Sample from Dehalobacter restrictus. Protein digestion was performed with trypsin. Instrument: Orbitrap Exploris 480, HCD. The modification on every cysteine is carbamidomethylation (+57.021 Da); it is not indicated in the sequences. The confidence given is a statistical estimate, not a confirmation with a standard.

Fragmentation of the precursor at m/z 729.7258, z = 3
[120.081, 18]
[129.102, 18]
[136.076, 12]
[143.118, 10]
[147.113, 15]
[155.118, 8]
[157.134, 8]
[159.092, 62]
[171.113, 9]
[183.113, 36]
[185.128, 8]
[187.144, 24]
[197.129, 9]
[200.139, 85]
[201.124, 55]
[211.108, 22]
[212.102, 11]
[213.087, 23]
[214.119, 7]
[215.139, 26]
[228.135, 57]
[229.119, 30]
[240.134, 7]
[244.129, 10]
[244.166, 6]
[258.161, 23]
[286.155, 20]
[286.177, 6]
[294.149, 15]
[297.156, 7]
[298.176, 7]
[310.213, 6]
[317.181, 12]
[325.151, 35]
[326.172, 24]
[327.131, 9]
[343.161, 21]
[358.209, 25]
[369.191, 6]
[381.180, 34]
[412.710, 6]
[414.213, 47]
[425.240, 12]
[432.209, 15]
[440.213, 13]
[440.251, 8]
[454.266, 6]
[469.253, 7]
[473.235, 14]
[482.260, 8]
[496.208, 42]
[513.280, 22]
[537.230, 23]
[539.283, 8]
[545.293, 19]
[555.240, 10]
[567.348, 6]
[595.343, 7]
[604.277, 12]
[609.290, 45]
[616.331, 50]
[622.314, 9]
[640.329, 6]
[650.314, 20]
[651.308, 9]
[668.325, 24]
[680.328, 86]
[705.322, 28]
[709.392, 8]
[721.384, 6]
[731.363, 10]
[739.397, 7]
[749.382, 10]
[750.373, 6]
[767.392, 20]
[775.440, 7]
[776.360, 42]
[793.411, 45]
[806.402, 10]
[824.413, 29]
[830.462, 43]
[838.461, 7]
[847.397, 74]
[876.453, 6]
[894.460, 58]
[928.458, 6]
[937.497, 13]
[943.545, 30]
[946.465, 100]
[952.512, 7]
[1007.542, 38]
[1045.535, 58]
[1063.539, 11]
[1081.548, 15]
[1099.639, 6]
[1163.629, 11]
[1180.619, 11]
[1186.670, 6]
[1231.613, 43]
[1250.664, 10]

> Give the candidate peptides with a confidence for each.
EVNPDIVGLSGVLTLALDSM(+15.99)K
How sure: 0.99

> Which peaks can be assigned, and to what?
147.113 y1, 294.149 y2, 381.180 y3, 496.208 y4, 609.290 y5, 680.328 y6, 793.411 y7, 894.460 y8, 1007.542 y9, 1163.629 y11, 1250.664 y12, 229.119 b2, 343.161 b3, 440.213 b4, 555.240 b5, 668.325 b6, 767.392 b7, 824.413 b8, 937.497 b9, 1081.548 b11, 1180.619 b12, 129.102 y1-H2O, 317.181 y3-CH4SO, 432.209 y4-CH4SO, 616.331 y6-CH4SO, 830.462 y8-CH4SO, 876.453 y8-H2O, 943.545 y9-CH4SO, 545.293 y10-NH3(2+), 1099.639 y11-CH4SO, 1186.670 y12-CH4SO, 211.108 b2-H2O, 325.151 b3-H2O, 537.230 b5-H2O, 650.314 b6-H2O, 749.382 b7-H2O, 750.373 b7-NH3, 806.402 b8-H2O, 1063.539 b11-H2O, 201.124 a2, 640.329 a6, 739.397 a7, 244.129 int(SGV), 286.177 int(TLA), 326.172 int(PDI), 327.131 int(NPD), 425.240 int(PDIV), 482.260 int(PDIVG), 595.343 int(PDIVGL)

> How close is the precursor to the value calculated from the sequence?
Theoretical m/z = 729.7241, thus error = +2.3 ppm.